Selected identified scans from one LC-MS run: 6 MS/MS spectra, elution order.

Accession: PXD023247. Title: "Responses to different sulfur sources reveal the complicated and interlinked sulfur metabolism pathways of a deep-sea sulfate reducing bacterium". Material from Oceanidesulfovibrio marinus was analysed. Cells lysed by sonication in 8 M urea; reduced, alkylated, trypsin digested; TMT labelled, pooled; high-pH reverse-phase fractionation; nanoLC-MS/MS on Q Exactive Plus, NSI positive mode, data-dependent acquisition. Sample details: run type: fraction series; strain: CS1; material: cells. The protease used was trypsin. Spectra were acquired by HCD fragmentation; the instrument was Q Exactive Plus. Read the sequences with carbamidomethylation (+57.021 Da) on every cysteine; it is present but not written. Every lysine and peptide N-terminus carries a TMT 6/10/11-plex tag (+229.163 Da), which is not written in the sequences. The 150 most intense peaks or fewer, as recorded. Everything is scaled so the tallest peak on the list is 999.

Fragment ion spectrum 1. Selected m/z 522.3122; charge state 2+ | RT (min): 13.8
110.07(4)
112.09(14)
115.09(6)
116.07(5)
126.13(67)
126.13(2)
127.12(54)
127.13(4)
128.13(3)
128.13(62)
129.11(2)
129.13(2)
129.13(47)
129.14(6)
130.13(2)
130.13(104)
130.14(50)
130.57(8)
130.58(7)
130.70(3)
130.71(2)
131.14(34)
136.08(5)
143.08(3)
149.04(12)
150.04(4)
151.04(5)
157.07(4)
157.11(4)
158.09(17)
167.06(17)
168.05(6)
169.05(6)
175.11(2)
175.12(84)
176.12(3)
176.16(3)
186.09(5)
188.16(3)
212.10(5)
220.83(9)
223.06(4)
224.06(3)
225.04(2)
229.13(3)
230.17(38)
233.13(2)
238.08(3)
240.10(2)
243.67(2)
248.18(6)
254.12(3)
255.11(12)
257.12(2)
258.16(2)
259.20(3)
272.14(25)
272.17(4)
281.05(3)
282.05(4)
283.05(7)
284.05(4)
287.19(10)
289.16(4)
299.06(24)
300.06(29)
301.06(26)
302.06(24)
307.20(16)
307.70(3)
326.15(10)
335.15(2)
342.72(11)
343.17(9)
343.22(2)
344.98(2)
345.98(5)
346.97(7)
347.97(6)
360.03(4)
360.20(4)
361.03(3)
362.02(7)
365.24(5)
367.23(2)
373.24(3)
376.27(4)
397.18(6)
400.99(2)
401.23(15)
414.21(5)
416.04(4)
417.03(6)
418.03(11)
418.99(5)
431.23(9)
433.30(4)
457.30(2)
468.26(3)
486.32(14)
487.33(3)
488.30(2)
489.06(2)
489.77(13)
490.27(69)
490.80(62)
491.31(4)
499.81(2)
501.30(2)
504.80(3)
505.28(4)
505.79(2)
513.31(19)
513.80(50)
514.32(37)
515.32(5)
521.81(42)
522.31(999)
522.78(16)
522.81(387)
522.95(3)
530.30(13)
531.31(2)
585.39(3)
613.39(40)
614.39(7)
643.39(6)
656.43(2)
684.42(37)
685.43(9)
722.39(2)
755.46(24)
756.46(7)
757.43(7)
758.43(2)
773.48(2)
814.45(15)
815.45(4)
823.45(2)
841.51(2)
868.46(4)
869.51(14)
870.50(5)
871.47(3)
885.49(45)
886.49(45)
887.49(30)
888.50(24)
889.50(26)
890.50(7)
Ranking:
#1 GNIVAANR (99%)
Order taken from the database: none
Explained peaks:
ion	m/z
immonium R-NH3	112.09
reporter	126.13
reporter	126.13
reporter	127.12
reporter	127.13
reporter	128.13
reporter	128.13
immonium R	129.11
reporter	129.13
reporter	129.13
reporter	129.14
reporter	130.13
reporter	130.13
reporter	130.14
reporter	131.14
y1-H2O	157.11
y1-NH3	158.09
y1	175.12
y1 13C	176.12
cleaved tag	230.17
int. AAN	257.12
a1	259.20
y2-NH3	272.14
b1	287.19
y2	289.16
y3-NH3	343.17
y3	360.20
a2	373.24
b2	401.23
y4-NH3	414.21
y4	431.23
a3	486.32
a3 13C	487.33
parent-H2O²⁺	513.31
parent-NH3²⁺	513.80
b3	514.32
b3 13C	515.32
parent²⁺	522.31
parent²⁺ 13C	522.81
y5	530.30
y5 13C	531.31
a4	585.39
b4	613.39
b4 13C	614.39
y6	643.39
a5	656.43
b5	684.42
b5 13C	685.43
b6	755.46
b6 13C	756.46
y7	757.43
y7 13C	758.43
a7	841.51
b7	869.51

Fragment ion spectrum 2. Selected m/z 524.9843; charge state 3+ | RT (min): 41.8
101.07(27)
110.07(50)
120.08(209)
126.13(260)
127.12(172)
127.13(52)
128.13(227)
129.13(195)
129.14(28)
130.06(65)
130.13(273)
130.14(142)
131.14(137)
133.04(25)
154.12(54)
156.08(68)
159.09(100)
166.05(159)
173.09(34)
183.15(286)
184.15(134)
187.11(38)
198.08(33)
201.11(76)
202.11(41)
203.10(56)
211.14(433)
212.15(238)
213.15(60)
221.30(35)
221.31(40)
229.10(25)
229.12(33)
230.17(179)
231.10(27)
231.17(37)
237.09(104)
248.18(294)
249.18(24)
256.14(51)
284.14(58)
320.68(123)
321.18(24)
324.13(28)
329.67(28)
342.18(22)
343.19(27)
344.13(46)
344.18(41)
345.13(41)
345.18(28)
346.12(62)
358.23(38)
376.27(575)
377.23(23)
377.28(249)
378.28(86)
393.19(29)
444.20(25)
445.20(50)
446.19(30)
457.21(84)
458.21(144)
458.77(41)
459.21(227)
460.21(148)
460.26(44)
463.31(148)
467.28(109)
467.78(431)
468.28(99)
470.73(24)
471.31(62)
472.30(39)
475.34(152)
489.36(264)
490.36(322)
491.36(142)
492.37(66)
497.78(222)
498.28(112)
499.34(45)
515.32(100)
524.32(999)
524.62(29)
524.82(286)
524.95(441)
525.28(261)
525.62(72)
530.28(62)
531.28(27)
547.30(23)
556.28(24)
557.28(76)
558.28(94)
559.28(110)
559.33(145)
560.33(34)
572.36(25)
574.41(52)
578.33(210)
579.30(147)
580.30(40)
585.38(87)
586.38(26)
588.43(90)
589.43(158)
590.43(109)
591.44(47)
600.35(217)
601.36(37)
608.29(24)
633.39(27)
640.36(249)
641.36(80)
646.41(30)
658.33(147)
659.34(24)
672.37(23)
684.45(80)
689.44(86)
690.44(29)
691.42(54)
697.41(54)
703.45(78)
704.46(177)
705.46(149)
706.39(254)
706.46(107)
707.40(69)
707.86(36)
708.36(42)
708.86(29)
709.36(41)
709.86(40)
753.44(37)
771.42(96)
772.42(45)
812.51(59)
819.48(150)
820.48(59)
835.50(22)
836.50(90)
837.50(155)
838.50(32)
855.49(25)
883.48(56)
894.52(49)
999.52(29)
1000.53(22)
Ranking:
#1 NADQLIDVVK (90%)
Order taken from the database: N1-D3
Explained peaks:
ion	m/z
immonium Q	101.07
reporter	126.13
reporter	127.12
reporter	127.13
reporter	128.13
reporter	129.13
reporter	129.14
reporter	130.13
reporter	130.14
reporter	131.14
cleaved tag	230.17
cleaved tag 13C	231.17
y1	376.27
y1 13C	377.28
y1 13C2	378.28
y2	475.34
b3	530.28
b3 13C	531.28
y3	574.41
b4	658.33
b4 13C	659.34
y4	689.44
y4 13C	690.44
b5	771.42
b5 13C	772.42
b7	999.52
b7 13C	1000.53

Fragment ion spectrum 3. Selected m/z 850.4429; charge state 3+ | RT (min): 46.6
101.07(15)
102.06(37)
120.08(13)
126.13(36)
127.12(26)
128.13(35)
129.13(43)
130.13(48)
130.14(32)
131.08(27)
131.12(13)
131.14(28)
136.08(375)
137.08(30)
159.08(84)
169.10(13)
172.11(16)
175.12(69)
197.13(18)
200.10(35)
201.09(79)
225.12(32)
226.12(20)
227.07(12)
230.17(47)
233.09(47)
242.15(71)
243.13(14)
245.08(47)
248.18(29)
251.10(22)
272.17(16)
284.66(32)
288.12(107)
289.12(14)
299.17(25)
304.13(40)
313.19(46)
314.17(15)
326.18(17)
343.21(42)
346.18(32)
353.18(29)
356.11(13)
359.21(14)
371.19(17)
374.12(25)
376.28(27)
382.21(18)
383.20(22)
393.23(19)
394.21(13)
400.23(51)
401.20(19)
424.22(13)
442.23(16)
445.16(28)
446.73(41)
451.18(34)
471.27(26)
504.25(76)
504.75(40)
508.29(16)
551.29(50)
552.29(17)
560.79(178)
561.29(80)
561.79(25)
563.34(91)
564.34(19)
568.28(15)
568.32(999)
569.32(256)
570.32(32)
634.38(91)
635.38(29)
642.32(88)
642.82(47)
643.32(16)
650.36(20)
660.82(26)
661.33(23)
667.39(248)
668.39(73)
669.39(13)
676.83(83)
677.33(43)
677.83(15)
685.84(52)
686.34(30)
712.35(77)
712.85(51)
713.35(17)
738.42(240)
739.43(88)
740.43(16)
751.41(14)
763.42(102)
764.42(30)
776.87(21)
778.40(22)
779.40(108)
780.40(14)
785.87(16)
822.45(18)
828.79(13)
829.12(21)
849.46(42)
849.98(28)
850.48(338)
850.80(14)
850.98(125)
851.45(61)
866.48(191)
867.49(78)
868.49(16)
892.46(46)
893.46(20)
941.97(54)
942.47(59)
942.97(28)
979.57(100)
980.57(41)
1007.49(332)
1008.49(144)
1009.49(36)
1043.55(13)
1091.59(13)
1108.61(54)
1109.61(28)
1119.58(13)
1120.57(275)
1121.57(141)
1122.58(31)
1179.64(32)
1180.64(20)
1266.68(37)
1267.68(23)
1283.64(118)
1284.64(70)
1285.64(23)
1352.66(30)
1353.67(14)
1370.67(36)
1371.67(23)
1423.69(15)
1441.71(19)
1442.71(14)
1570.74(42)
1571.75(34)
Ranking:
#1 YGIAEEDLYSAELQAVPAGPAR (99%)
Order taken from the database: G2-I3, P20-A21
Explained peaks:
ion	m/z
immonium Q	101.07
immonium E	102.06
reporter	126.13
reporter	127.12
reporter	128.13
reporter	129.13
reporter	130.13
reporter	130.14
int. SA-CO	131.08
reporter	131.14
immonium Y	136.08
immonium Y 13C	137.08
int. SA	159.08
int. PA	169.10
y3²⁺	172.11
y1	175.12
int. VP	197.13
int. QA	200.10
int. AE	201.09
int. EL-H2O	225.12
int. PAG	226.12
int. ED-H2O	227.07
cleaved tag	230.17
int. YS-H2O	233.09
int. LQ	242.15
int. EL	243.13
int. ED	245.08
int. YS	251.10
y6²⁺	284.66
int. SAE	288.12
int. SAE 13C	289.12
int. QAV	299.17
int. LQA	313.19
int. IAE	314.17
y3-NH3	326.18
y3	343.21
int. ELQ-H2O	353.18
int. EED-H2O	356.11
int. ELQ	371.19
int. EED	374.12
y4-NH3	383.20
b1	393.23
int. PAGPA	394.21
y4	400.23
int. SAEL	401.20
int. AELQ	442.23
int. AEED	445.16
int. YSAE	451.18
y5	471.27
y6-NH3	551.29
y6-NH3 13C	552.29
b3	563.34
b3 13C	564.34
y6	568.32
y6 13C	569.32
y6 13C2	570.32
b4	634.38
b4 13C	635.38
y7-NH3	650.36
y7	667.39
y7 13C	668.39
y7 13C2	669.39
y8	738.42
y8 13C	739.43
y8 13C2	740.43
b5	763.42
b5 13C	764.42
y9	866.48
y9 13C	867.49
y9 13C2	868.49
b6	892.46
b6 13C	893.46
y10	979.57
y10 13C	980.57
b7	1007.49
b7 13C	1008.49
b7 13C2	1009.49
y11-NH3	1091.59
y11	1108.61
y11 13C	1109.61
b8	1120.57
b8 13C	1121.57
b8 13C2	1122.58
y12	1179.64
y12 13C	1180.64
y13	1266.68
y13 13C	1267.68
b9	1283.64
b9 13C	1284.64
b9 13C2	1285.64
b10-H2O	1352.66
b10-H2O 13C	1353.67
b10	1370.67
b10 13C	1371.67
b11-H2O	1423.69
b11	1441.71
b11 13C	1442.71
b12	1570.74
b12 13C	1571.75

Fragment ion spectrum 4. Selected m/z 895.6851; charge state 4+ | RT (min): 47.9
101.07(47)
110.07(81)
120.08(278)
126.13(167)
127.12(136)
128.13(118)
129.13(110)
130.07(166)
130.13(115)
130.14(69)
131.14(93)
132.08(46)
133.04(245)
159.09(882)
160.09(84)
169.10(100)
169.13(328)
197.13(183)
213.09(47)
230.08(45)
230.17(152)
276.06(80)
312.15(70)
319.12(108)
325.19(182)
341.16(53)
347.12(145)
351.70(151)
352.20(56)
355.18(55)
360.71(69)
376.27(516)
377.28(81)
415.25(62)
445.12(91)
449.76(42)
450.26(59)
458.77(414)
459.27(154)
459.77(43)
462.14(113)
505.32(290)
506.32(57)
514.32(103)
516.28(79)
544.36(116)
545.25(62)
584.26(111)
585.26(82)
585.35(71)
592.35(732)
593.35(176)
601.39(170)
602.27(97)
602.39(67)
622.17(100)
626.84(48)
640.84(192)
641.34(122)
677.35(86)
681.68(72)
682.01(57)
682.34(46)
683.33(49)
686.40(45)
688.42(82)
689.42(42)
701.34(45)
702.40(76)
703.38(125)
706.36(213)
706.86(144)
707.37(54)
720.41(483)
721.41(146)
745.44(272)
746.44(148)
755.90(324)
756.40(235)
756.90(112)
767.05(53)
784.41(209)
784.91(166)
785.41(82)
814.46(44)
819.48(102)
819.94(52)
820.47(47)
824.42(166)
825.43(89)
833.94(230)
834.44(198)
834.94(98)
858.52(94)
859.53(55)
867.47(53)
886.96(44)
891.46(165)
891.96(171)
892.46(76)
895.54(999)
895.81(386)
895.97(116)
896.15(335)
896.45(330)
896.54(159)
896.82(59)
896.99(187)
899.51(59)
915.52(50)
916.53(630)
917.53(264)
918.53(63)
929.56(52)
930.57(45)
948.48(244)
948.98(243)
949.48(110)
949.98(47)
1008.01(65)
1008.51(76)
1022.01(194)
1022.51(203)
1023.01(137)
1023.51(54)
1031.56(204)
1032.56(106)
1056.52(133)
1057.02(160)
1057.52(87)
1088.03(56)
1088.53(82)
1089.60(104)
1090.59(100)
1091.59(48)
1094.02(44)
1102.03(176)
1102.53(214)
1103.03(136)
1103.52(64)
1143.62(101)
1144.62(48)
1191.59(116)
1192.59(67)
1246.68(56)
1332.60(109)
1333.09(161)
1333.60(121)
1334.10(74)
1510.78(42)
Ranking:
#1 NAVATGATIDHMVGVDNFCWCDPVQSEK (99%)
Order taken from the database: N1-A2, G6-A7, I9-D10
Explained peaks:
ion	m/z
immonium Q	101.07
immonium H	110.07
immonium F	120.08
reporter	126.13
reporter	127.12
reporter	128.13
reporter	129.13
reporter	130.13
reporter	130.14
reporter	131.14
immonium C(cam)	133.04
immonium W	159.09
immonium W 13C	160.09
int. PV-CO	169.13
int. PV	197.13
int. DP	213.09
int. DN	230.08
cleaved tag	230.17
int. CD	276.06
int. DPV	312.15
int. CW-CO	319.12
int. PVQ	325.19
int. CW	347.12
y4-H2O²⁺	351.70
y4-H2O²⁺ 13C	352.20
y4²⁺	360.71
y1	376.27
y1 13C	377.28
b2	415.25
y6-H2O²⁺	449.76
y6-NH3²⁺	450.26
y6²⁺	458.77
y6²⁺ 13C	459.27
y6²⁺ 13C2	459.77
int. WCD	462.14
y2	505.32
y2 13C	506.32
b3	514.32
y7²⁺	516.28
b4	585.35
y3	592.35
y3 13C	593.35
int. CWCD	622.17
b11²⁺	640.84
b11²⁺ 13C	641.34
b5	686.40
y4-H2O	702.40
y4-NH3	703.38
b12²⁺	706.36
b12²⁺ 13C	706.86
b12²⁺ 13C2	707.37
y4	720.41
y4 13C	721.41
b13²⁺	755.90
b13²⁺ 13C	756.40
b13²⁺ 13C2	756.90
b14²⁺	784.41
b14²⁺ 13C	784.91
b14²⁺ 13C2	785.41
b7	814.46
y5	819.48
b15²⁺	833.94
b15²⁺ 13C	834.44
b15²⁺ 13C2	834.94
b16²⁺	891.46
b16²⁺ 13C	891.96
b16²⁺ 13C2	892.46
y6-NH3	899.51
b8	915.52
y6	916.53
y6 13C	917.53
y6 13C2	918.53
b17²⁺	948.48
b17²⁺ 13C	948.98
b17²⁺ 13C2	949.48
b17²⁺ 13C3	949.98
b18²⁺	1022.01
b18²⁺ 13C	1022.51
b18²⁺ 13C2	1023.01
b18²⁺ 13C3	1023.51
y7	1031.56
y7 13C	1032.56
b19²⁺	1102.03
b19²⁺ 13C	1102.53
b19²⁺ 13C2	1103.03
b19²⁺ 13C3	1103.52
b10	1143.62
b10 13C	1144.62
y8	1191.59
y8 13C	1192.59
b22²⁺	1332.60
b22²⁺ 13C	1333.09
b22²⁺ 13C2	1333.60
b22²⁺ 13C3	1334.10
b13	1510.78

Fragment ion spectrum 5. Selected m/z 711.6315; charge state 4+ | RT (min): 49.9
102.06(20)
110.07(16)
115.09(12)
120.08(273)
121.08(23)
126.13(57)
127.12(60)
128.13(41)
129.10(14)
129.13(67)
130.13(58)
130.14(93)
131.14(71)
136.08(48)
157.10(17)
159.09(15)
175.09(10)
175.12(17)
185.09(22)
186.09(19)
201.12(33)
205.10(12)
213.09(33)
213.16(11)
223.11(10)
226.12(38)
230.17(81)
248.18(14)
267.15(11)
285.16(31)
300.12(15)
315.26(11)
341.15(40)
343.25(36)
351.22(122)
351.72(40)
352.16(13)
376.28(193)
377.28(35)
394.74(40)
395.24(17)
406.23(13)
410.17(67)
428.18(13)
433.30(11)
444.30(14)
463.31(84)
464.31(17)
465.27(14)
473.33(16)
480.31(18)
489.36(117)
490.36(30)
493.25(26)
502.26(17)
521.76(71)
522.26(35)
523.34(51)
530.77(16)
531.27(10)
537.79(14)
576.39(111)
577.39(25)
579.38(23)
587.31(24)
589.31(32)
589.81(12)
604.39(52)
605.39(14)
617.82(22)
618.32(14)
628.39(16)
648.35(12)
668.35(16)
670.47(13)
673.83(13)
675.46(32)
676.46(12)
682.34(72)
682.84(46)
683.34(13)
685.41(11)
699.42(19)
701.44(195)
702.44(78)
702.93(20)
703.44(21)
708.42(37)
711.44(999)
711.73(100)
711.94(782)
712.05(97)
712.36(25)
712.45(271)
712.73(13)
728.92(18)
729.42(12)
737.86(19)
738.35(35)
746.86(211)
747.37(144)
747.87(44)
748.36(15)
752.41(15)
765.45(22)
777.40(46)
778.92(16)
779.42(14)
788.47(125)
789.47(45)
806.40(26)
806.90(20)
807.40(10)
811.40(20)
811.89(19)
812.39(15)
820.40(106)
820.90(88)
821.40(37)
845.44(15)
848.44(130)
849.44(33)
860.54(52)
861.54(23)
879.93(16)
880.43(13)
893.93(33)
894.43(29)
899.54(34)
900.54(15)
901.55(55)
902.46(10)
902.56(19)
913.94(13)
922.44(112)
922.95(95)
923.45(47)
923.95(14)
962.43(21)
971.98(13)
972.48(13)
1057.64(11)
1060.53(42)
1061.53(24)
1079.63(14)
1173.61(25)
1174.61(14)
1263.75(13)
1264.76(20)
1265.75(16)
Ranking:
#1 LHVEGPGSGNGEEFFGVISPDLK (99%)
Order taken from the database: P6-N10
Explained peaks:
ion	m/z
immonium E	102.06
immonium H	110.07
immonium F	120.08
immonium F 13C	121.08
reporter	126.13
reporter	127.12
reporter	128.13
int. GV-CO	129.10
reporter	129.13
reporter	130.13
reporter	130.14
reporter	131.14
int. GV	157.10
int. SP	185.09
int. IS	201.12
int. FG	205.10
int. PD	213.09
int. VI	213.16
cleaved tag	230.17
int. SPD	300.12
a1	315.26
int. EGPG	341.15
b1	343.25
y4²⁺	351.22
y4²⁺ 13C	351.72
int. FFG	352.16
y1	376.28
y1 13C	377.28
y5²⁺	394.74
y5²⁺ 13C	395.24
b2	480.31
y2	489.36
y2 13C	490.36
b3	579.38
b10²⁺	589.31
b10²⁺ 13C	589.81
y3	604.39
y3 13C	605.39
b11²⁺	617.82
b11²⁺ 13C	618.32
b12-NH3²⁺	673.83
b12²⁺	682.34
b12²⁺ 13C	682.84
b12²⁺ 13C2	683.34
y4	701.44
y4 13C	702.44
y4 13C2	703.44
b4	708.42
b13-H2O²⁺	737.86
b13-NH3²⁺	738.35
b13²⁺	746.86
b13²⁺ 13C	747.37
b13²⁺ 13C2	747.87
b13²⁺ 13C3	748.36
b5	765.45
y5	788.47
y5 13C	789.47
b14-H2O²⁺	811.40
b14-H2O²⁺ 13C	811.89
b14-H2O²⁺ 13C2	812.39
b14²⁺	820.40
b14²⁺ 13C	820.90
b14²⁺ 13C2	821.40
b15²⁺	893.93
b15²⁺ 13C	894.43
y6	901.55
y6 13C	902.56
b16-NH3²⁺	913.94
b16²⁺	922.44
b16²⁺ 13C	922.95
b16²⁺ 13C2	923.45
b16²⁺ 13C3	923.95
b17²⁺	971.98
b17²⁺ 13C	972.48
y8	1057.64
Likely also present: VLDAGCGTGLVGQVLSK, 3+, precursor 711.41. Ions: y2 463.31, y3 576.39, b4 628.39, y4 675.46, b5 685.41, b6 845.44, y6 860.54, b7 902.46, b9 1060.53, b10 1173.61

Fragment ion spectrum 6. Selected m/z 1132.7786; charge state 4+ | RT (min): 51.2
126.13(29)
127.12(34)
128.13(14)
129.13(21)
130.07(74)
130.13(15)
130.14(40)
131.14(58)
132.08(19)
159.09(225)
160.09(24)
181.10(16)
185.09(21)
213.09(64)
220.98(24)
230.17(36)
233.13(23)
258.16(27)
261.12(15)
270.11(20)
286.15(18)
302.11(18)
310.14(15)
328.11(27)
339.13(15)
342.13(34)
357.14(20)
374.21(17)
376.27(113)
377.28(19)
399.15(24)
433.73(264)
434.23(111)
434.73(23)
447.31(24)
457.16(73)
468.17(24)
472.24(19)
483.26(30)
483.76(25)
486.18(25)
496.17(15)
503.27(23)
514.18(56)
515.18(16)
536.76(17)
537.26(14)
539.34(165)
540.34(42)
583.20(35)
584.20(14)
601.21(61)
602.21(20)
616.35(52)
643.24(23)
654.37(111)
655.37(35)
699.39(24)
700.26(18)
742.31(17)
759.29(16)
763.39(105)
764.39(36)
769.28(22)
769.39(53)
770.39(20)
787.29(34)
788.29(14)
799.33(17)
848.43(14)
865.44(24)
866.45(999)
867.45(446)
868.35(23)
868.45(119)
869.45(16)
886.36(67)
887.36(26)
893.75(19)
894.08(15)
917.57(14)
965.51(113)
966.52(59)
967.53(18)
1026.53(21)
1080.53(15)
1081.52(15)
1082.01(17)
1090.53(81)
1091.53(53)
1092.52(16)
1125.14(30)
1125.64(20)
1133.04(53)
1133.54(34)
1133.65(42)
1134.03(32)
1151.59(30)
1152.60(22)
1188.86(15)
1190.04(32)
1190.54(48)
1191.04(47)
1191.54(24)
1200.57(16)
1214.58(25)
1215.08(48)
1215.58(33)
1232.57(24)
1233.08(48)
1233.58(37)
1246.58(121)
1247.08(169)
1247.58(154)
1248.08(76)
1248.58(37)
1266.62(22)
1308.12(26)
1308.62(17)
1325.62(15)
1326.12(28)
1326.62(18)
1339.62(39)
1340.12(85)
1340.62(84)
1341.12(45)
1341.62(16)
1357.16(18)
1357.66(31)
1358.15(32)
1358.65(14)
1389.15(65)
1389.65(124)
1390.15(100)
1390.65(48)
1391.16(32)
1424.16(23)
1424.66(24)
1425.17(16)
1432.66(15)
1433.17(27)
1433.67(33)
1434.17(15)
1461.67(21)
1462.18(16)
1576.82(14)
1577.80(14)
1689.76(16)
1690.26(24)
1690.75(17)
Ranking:
#1 GSEIM(ox)PTEPYLLGSHSGCCGIWVSGPDEDWVPDDYK (99%)
Order taken from the database: G1-E3, P6-E8, P9-L12, G13-C18, C19-G20, G25-E28
Explained peaks:
ion	m/z
reporter	126.13
reporter	127.12
reporter	128.13
reporter	129.13
reporter	130.13
reporter	130.14
reporter	131.14
immonium W	159.09
immonium W 13C	160.09
int. PD-CO	185.09
int. PD	213.09
cleaved tag	230.17
int. PY-CO	233.13
int. WV-CO	258.16
int. PY	261.12
int. GPD	270.11
int. WV	286.15
int. DW	302.11
int. PDD	328.11
int. PDE	342.13
int. SGPD	357.14
int. PYL	374.21
y1	376.27
y1 13C	377.28
int. GPDE	399.15
y5²⁺	433.73
y5²⁺ 13C	434.23
y5²⁺ 13C2	434.73
int. PDED	457.16
y6²⁺	483.26
y6²⁺ 13C	483.76
b3	503.27
y2	539.34
y2 13C	540.34
b4	616.35
int. PDEDW	643.24
y3	654.37
y3 13C	655.37
b5-CH4SO	699.39
int. PDEDWV	742.31
b5	763.39
b5 13C	764.39
y4	769.39
y4 13C	770.39
y5-H2O	848.43
y5	866.45
y5 13C	867.45
y5 13C2	868.45
y5 13C3	869.45
y6	965.51
y6 13C	966.52
y6 13C2	967.53
b8-CH4SO	1026.53
b18²⁺	1081.52
b18²⁺ 13C	1082.01
b8	1090.53
b8 13C	1091.53
b8 13C2	1092.52
y7	1151.59
y7 13C	1152.60
b20²⁺	1190.04
b20²⁺ 13C	1190.54
b20²⁺ 13C2	1191.04
b20²⁺ 13C3	1191.54
b21²⁺	1246.58
b21²⁺ 13C	1247.08
b21²⁺ 13C2	1247.58
b21²⁺ 13C3	1248.08
y8	1266.62
b22²⁺	1339.62
b22²⁺ 13C	1340.12
b22²⁺ 13C2	1340.62
b22²⁺ 13C3	1341.12
b23²⁺	1389.15
b23²⁺ 13C	1389.65
b23²⁺ 13C2	1390.15
b23²⁺ 13C3	1390.65
b24²⁺	1432.66
b24²⁺ 13C	1433.17
b24²⁺ 13C2	1433.67
b24²⁺ 13C3	1434.17
b12	1576.82